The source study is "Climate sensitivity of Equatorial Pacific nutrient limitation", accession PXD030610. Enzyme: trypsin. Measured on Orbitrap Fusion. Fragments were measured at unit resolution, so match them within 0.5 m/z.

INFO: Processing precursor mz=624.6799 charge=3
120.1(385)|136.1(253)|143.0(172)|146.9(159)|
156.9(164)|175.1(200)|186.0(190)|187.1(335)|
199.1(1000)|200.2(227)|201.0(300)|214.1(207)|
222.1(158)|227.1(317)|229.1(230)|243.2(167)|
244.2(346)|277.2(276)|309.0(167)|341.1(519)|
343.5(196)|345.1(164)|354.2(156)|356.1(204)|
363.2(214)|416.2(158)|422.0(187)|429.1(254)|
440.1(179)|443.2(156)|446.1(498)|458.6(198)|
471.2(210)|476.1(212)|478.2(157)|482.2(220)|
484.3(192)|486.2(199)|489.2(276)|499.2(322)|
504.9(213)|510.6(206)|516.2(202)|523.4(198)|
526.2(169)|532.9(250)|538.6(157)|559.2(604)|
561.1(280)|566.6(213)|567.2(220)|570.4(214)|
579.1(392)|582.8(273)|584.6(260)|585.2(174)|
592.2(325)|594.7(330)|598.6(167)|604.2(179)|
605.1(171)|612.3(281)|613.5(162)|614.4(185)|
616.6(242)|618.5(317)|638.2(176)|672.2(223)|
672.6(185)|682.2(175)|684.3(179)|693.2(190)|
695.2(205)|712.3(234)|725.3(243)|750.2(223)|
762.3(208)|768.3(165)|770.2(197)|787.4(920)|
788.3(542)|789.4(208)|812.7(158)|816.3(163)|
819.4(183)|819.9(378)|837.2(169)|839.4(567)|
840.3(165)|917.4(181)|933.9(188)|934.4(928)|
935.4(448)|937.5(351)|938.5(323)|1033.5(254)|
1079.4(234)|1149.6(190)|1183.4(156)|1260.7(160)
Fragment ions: a2 = 199.1 | y8 = 934.4 | y7 = 787.4 | y5 = 559.2 | b8 = 839.4 | y7 M+1 = 788.3 | y4 = 446.1 | y8 M+1 = 935.4 | imm F = 120.1 | b2 = 227.1 | b6 = 612.3 | y9 = 1033.5 | b7 = 725.3 | b5 = 484.3 | b8 M+1 = 840.3 | y11 = 1260.7 | y1 = 146.9
Assignment: LIAADQLNVFDILNANK (99%)
PTMs: none
Precursor mass error: +1.4 ppm
Bond coverage: 10 of 16
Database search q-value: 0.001
Residues the ladder does not order: A3-D5, D11-I12, N14-N16